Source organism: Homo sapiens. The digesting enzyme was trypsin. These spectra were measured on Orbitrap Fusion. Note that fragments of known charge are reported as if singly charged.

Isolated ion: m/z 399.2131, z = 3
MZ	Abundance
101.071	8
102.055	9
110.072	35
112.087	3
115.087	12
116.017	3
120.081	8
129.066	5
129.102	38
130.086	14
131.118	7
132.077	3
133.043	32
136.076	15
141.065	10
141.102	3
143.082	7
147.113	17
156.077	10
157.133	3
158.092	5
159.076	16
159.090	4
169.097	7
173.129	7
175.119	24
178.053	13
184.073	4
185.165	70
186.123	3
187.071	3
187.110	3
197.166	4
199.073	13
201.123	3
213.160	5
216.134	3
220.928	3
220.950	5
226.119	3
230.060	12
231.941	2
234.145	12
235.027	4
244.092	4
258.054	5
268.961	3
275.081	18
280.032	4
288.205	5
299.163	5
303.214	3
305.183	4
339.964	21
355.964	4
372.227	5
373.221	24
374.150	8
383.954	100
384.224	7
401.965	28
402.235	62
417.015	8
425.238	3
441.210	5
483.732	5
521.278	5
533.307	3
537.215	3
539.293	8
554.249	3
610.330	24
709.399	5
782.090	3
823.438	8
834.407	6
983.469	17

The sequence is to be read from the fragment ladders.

A precursor at m/z 399.2131 with charge 3+ means a neutral mass of 1194.617 Da.

y ions: C-terminus first, starting mass water plus a proton (19.018):
y1 147.113: +128.095 = K
y2 234.145: +87.032 = S
y3 305.183: +71.038 = A
y4 402.235: +97.052 = P
y5 539.293: +137.058 = H
y6 610.330: +71.037 = A
y7 709.399: +99.069 = V
y8 823.438: +114.039 = N
y9 983.469: +160.031 = C(+57.02)
From the last y ion to the intact peptide (MH+): 212.16 = maybe L/I + V; order not shown

Reading, N- to C-terminus: [212.16 Da]C[+57.0215]NVAHPASK (unresolved stretches are given as masses).

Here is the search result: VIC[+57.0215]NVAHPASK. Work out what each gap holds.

The gap of 212.16 is VI, calculated 212.152.
Its calculated mass is 1194.618 Da, and the precursor gives 1194.617.

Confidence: 99%
Fragment annotation: y1 = 147.113, y2 = 234.145, y3 = 305.183, y4 = 402.235, y5 = 539.293, y6 = 610.330, y7 = 709.399, y8 = 823.438, y9 = 983.469, b2 = 213.160, y1-H2O = 129.102, y1-NH3 = 130.086, y2-H2O = 216.134, y4-H2O = 384.224, y5-H2O = 521.278, y9-NH3²⁺ = 483.732, a2 = 185.165, C[+57.0215]NV internal = 374.150, imm(H) = 110.072, imm(C(cam)) = 133.043